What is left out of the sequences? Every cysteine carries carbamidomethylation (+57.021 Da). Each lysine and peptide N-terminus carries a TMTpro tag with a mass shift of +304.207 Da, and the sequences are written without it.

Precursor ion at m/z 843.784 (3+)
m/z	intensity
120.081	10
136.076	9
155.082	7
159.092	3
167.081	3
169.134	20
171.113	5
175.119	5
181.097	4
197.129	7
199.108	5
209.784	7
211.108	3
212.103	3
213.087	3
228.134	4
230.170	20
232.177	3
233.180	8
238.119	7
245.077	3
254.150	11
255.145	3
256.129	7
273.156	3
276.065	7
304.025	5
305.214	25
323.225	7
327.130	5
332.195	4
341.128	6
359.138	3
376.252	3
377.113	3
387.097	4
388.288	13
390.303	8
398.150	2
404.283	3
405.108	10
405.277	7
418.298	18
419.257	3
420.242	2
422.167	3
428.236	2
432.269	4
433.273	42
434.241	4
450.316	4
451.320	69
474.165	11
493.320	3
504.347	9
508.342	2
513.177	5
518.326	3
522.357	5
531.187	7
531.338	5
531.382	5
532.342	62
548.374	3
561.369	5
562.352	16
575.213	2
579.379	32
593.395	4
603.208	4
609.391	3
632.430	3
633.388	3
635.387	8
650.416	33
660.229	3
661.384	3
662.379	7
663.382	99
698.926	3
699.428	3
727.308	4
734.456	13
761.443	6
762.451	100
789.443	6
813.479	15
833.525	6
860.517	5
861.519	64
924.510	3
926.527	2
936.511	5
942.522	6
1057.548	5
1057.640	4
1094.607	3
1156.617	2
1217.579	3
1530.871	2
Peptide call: QVMVVPVGPTCDEYAQK
Assignment confidence: very high
Calculated monoisotopic mass: 2528.3264 Da
Share of listed intensity explained: 74%
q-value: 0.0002
Neutral mass: 2528.330 Da
Order taken from the database: P6-V7, G8-T10
Fragment assignments: 762.451 (b4) | 663.382 (b3) | 451.320 (y1) | 861.519 (b5) | 532.342 (b2) | 433.273 (b1) | 650.416 (y3) | 579.379 (y2) | 305.214 (intact tag) | 169.134 (VP-CO internal) | 562.352 (y2-NH3) | 813.479 (y4) | 734.456 (a4) | 254.150 (PVG internal) | 474.165 (PTCD internal) | 405.108 (CDE internal) | 136.076 (immonium Y) | 504.347 (a2) | 635.387 (a3) | 405.277 (a1) | 276.065 (CD internal) | 197.129 (VP internal) | 238.119 (GPT-H2O internal) | 256.129 (GPT internal) | 155.082 (GP internal) | 833.525 (a5) | 942.522 (y5) | 341.128 (PTC-H2O internal) | 1057.548 (y6) | 199.108 (PT internal) | 561.369 (y2-H2O) | 171.113 (PT-CO internal) | 603.208 (PTCDE internal) | 1057.640 (b7) | 181.097 (PT-H2O internal) | 387.097 (CDE-H2O internal) | 377.113 (TCD internal) | 245.077 (DE internal) | 924.510 (y5-H2O) | 633.388 (y3-NH3) | 1217.579 (y7) | 359.138 (PTC internal)

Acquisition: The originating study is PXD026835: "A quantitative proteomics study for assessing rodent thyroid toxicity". The material is from Rattus norvegicus. Sample details: strain: Wistar (RjHan:WI), male; material: liver; fraction: 2. Peptides were produced with trypsin as the protease. Instrument = Q Exactive HF; fragmentation = HCD.